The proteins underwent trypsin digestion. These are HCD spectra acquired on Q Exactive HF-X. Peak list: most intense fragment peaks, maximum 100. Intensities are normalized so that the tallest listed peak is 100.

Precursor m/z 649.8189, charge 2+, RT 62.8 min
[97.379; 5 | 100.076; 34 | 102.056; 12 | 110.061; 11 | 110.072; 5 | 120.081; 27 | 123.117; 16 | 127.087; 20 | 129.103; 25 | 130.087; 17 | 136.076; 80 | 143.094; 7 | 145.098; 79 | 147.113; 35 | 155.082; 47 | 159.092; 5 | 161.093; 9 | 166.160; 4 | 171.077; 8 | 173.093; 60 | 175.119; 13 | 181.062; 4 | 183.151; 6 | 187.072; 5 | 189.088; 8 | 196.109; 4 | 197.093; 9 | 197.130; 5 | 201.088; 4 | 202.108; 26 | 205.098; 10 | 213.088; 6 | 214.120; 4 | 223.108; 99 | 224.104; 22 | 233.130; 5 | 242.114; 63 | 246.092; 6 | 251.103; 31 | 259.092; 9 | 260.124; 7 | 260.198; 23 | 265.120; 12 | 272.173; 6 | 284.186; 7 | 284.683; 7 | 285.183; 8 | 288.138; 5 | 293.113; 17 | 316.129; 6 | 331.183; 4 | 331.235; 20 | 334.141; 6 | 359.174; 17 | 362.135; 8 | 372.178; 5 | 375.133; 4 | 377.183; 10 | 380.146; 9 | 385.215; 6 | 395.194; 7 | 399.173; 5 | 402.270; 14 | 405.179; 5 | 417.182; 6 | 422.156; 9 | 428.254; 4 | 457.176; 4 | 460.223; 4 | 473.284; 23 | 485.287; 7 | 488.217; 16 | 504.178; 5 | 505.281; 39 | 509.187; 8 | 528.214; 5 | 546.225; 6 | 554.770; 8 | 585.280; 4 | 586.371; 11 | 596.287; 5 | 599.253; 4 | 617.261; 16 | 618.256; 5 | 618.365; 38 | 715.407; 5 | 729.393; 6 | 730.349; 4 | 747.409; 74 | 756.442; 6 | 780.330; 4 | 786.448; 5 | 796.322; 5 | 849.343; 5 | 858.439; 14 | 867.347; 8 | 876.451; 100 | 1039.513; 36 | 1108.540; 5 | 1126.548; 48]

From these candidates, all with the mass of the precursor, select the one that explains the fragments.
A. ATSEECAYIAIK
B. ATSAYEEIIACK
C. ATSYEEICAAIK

C = ATSYEEICAAIK. How many b and y ions does each candidate match? 7 for A, 5 for B and 12 for C.

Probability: 0.99
Fragment ions: imm. E at 102.056, y1-H2O at 129.103, y1-NH3 at 130.087, imm. Y at 136.076, a2 at 145.098, y1 at 147.113, b2-H2O at 155.082, internal TS-CO at 161.093, internal TS-H2O at 171.077, b2 at 173.093, internal TS at 189.088, internal SY-CO at 223.108, b3-H2O at 242.114, internal CAA at 246.092, internal SY at 251.103, internal EE at 259.092, b3 at 260.124, y2 at 260.198, internal YE-CO at 265.120, internal ICA at 288.138, internal YE at 293.113, y3 at 331.235, internal ICAA at 359.174, internal SYE-H2O at 362.135, internal EEI at 372.178, internal SYE at 380.146, y4 at 402.270, b4-H2O at 405.179, internal EICA at 417.182, internal YEE at 422.156, y5 at 505.281, internal SYEE at 509.187, y10-H2O²⁺ at 554.770, y6 at 618.365, y7-H2O at 729.393, y7 at 747.409, y8-H2O at 858.439, y8 at 876.451, y9 at 1039.513, y10-H2O at 1108.540, y10 at 1126.548